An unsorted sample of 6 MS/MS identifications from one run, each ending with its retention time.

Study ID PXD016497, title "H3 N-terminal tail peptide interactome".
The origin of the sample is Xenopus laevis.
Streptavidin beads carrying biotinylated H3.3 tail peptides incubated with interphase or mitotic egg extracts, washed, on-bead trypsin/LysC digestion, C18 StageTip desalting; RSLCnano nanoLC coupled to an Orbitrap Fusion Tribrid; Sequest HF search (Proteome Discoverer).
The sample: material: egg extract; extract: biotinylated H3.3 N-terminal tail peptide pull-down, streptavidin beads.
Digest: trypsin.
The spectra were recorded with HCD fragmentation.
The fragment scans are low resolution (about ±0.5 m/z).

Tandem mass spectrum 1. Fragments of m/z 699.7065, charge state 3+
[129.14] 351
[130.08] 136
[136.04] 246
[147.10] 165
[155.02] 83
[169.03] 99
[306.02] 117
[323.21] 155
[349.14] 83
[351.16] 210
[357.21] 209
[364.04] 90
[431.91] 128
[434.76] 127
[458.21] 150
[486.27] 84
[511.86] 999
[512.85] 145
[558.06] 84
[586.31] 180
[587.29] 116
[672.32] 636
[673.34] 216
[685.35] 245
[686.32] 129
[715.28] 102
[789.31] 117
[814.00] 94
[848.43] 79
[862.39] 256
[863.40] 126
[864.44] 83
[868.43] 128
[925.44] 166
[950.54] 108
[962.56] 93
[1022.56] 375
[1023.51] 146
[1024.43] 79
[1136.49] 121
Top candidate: KASGEIVYCGQVFEKTPLK (prob. 99%)
Fragment assignments: 129.14 y1-H2O; 136.04 imm. Y; 147.10 y1; 357.21 y3; 364.04 y9+++; 431.91 y7++; 458.21 y4; 586.31 y5 or b6; 685.35 b7; 686.32 b7 iso1; 715.28 y6; 848.43 b8; 862.39 y7; 863.40 y7 iso1; 868.43 y15-H2O++; 1136.49 b11
Elution time: 45.0 minutes

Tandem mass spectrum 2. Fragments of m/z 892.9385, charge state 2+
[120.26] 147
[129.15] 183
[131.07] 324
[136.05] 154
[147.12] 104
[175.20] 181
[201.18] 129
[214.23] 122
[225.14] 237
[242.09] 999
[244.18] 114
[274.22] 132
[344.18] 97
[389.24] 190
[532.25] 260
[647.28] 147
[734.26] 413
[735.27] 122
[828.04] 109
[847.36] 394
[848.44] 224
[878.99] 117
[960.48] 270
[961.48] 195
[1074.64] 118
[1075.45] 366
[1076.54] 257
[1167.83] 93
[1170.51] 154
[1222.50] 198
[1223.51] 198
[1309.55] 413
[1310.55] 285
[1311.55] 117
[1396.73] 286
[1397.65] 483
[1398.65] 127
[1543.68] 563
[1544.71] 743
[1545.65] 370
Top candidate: IQFSSFDILSDEEVR (prob. 99%)
Fragment assignments: 175.20 y1; 214.23 a2; 225.14 b2-NH3; 242.09 b2; 274.22 y2; 389.24 b3; 532.25 y4; 647.28 y5; 734.26 y6; 735.27 y6 iso1; 847.36 y7; 848.44 y7 iso1; 960.48 y8; 961.48 y8 iso1; 1075.45 y9; 1076.54 y9 iso1; 1222.50 y10; 1309.55 y11; 1310.55 y11 iso1; 1396.73 y12; 1543.68 y13
Elution time: 88.5 minutes

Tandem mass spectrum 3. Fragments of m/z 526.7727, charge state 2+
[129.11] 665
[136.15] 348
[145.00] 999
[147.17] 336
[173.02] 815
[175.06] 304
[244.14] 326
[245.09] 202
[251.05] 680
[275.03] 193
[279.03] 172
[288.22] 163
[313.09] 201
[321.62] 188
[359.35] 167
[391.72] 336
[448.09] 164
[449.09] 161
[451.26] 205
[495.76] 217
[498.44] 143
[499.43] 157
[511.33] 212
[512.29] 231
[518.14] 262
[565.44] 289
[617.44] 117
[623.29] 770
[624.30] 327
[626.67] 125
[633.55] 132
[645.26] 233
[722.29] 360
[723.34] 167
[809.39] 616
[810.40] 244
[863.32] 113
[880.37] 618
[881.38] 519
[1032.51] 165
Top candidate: TAASVGDIYR (prob. 99%)
Fragment assignments: 136.15 imm. Y; 145.00 a2; 173.02 b2; 175.06 y1; 244.14 b3; 313.09 b4-H2O; 451.26 y3; 623.29 y5; 624.30 y5 iso1; 722.29 y6; 723.34 y6 iso1; 809.39 y7; 810.40 y7 iso1; 863.32 y8-NH3; 880.37 y8
Elution time: 25.4 minutes

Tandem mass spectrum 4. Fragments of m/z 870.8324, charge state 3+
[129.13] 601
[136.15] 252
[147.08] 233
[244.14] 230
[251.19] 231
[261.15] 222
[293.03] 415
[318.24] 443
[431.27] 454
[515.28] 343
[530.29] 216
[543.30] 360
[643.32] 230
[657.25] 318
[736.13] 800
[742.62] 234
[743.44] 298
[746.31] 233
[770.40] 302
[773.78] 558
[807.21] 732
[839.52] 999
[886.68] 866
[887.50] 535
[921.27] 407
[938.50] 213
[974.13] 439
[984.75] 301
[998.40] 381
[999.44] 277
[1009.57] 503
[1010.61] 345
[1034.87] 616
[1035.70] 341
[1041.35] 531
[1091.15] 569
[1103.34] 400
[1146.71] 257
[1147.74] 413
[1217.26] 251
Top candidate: YELHNLLDKPQLHGIPVLVLGNK (prob. 99%)
Fragment assignments: 129.13 y1-H2O; 136.15 imm. Y; 147.08 y1; 244.14 y2-NH3; 261.15 y2; 293.03 b2; 318.24 y3; 431.27 y4; 530.29 y5; 543.30 b4; 643.32 y6; 657.25 b5; 736.13 y20+++; 742.62 y7; 743.44 y14++; 770.40 b6; 773.78 y21+++; 807.21 y15++; 839.52 y8; 886.68 b15++; 921.27 y17++; 984.75 b17++; 998.40 b8; 999.44 b8 iso1; 1009.57 y10; 1010.61 y10 iso1; 1034.87 y19++; 1041.35 b18++; 1103.34 y20++; 1146.71 y11
Elution time: 72.5 minutes

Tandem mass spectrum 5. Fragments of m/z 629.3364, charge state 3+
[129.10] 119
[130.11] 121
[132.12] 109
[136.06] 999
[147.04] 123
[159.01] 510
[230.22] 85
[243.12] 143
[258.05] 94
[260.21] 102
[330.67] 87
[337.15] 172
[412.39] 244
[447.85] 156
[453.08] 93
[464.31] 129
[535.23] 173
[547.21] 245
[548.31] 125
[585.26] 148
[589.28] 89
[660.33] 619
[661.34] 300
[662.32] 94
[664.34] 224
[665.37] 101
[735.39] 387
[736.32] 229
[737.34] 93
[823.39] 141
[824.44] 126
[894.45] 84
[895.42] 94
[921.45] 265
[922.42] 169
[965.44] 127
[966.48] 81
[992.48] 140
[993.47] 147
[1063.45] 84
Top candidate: GHAAPILYAAWAEAGFIK (prob. 99%)
Fragment assignments: 129.10 y1-H2O; 136.06 imm. Y; 147.04 y1; 159.01 imm. W; 243.12 y2-NH3; 260.21 y2; 330.67 b7++; 337.15 b4; 412.39 b8++; 447.85 b9++; 464.31 y4; 535.23 y5; 547.21 b6; 660.33 b7; 661.34 b7 iso1; 664.34 y6; 665.37 y6 iso1; 735.39 y7; 736.32 y7 iso1; 823.39 b8; 894.45 b9; 921.45 y8; 922.42 y8 iso1; 965.44 b10; 966.48 b10 iso1; 992.48 y9; 1063.45 y10
Elution time: 82.4 minutes

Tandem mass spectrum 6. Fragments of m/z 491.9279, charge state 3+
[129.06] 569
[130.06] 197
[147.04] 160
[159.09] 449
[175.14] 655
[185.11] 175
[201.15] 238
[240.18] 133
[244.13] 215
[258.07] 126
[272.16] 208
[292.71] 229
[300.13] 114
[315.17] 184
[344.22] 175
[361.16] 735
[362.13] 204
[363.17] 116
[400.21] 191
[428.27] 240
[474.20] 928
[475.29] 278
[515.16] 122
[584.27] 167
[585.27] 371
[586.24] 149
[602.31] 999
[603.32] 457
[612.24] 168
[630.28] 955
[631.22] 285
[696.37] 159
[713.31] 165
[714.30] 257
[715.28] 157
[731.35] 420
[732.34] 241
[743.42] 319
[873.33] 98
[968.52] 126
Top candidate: KDAISDLEQLWR (prob. 99%)
Fragment assignments: 159.09 imm. W; 175.14 y1; 244.13 b2; 258.07 b5++; 315.17 b3; 344.22 y2-NH3; 361.16 y2; 362.13 y2 iso1; 400.21 a4; 428.27 b4; 474.20 y3; 475.29 y3 iso1; 584.27 y4-H2O; 585.27 y4-NH3; 586.24 y4-NH3 iso1; 602.31 y4; 603.32 y4 iso1; 612.24 b6-H2O; 630.28 b6; 631.22 b6 iso1; 713.31 y5-H2O; 714.30 y5-NH3; 731.35 y5; 732.34 y5 iso1; 743.42 b7
Elution time: 73.5 minutes